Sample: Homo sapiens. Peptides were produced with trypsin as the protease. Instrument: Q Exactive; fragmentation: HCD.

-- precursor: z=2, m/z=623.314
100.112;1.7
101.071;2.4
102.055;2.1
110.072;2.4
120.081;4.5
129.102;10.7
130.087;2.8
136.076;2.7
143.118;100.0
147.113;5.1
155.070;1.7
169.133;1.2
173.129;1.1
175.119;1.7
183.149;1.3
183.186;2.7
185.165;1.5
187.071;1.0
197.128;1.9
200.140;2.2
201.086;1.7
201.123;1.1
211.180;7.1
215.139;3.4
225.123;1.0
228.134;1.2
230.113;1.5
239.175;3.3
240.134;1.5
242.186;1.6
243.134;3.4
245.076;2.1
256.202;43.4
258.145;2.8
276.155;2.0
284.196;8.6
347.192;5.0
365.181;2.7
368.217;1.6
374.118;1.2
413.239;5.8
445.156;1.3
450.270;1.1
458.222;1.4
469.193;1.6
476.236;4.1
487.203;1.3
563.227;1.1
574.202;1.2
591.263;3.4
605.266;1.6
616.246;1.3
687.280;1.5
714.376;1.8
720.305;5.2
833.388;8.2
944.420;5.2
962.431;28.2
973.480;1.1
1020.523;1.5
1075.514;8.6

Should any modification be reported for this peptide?
Yes (carbamidomethylation on the N-terminus).

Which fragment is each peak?
y1 = 147.11, y2 = 276.16, y3 = 347.19, y4 = 476.24, y5 = 591.26, y6 = 720.31, y7 = 833.39, y8 = 962.43, y9 = 1075.51, b2 = 284.20, b3 = 413.24, y1-H2O = 129.10, y1-NH3 = 130.09, y2-H2O = 258.15, y4-H2O = 458.22, y8-H2O = 944.42, a1 = 143.12, a2 = 256.20, internal EA = 201.09, internal IE-CO = 215.14, internal IE-H2O = 225.12, internal IE = 243.13, internal ED = 245.08, internal EDE = 374.12, internal EDEA = 445.16, internal EIED = 487.20, imm E = 102.06

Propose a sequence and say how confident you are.
- (cam)-IIEIEDEAEK: 85%

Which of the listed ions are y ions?
y1, y2, y3, y4, y5, y6, y7, y8 and y9.